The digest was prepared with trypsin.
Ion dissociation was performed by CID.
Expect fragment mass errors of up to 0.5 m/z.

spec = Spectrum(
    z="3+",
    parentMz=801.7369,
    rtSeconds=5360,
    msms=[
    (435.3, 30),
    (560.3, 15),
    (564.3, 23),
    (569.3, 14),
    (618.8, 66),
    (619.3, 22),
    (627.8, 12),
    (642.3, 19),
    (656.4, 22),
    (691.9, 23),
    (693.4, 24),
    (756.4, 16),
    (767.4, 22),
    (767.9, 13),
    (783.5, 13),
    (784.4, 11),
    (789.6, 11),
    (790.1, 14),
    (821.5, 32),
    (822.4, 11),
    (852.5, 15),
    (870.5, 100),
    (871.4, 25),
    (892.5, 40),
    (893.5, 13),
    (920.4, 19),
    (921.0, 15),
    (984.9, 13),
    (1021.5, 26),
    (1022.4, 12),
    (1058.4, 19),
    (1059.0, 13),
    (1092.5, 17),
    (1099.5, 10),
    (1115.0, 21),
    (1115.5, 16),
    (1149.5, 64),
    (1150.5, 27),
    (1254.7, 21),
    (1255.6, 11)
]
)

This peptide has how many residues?
Residues: 19.

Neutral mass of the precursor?
Taking the proton mass 1.00728 off the m/z and then multiplying by 3 gives 2402.189 Da.

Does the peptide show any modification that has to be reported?
The answer is yes: a TMTpro tag on the N-terminus.

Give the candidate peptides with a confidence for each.
(+304.21)-EVSSYPSTVGAEAQEEFLR (very strong)

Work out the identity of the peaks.
y3 (435.3) | y4 (564.3) | b9-18(2+) (618.8) | b9(2+) (627.8) | b10(2+) (656.4) | b11(2+) (691.9) | y5 (693.4) | b12(2+) (756.4) | y14(2+) (767.4) | y6 (821.5) | y6+i (822.4) | b5-18 (852.5) | b5 (870.5) | b5+i (871.4) | y7 (892.5) | y7+i (893.5) | b15(2+) (920.4) | b16(2+) (984.9) | y8 (1021.5) | y8+i (1022.4) | b17(2+) (1058.4) | y9 (1092.5) | b18(2+) (1115.0) | y10 (1149.5) | y10+i (1150.5) | b9 (1254.7) | b9+i (1255.6)

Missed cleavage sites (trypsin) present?
There are none.

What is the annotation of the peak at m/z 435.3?
The peak at m/z 435.3 is y3: the last 3 residues (FLR), charge 1+.

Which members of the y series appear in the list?
y3, y4, y5, y6, y7, y8, y9, y10 and y14.

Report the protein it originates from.
DNA fragmentation factor subunit beta (DFFB, O76075), residues 170 to 188.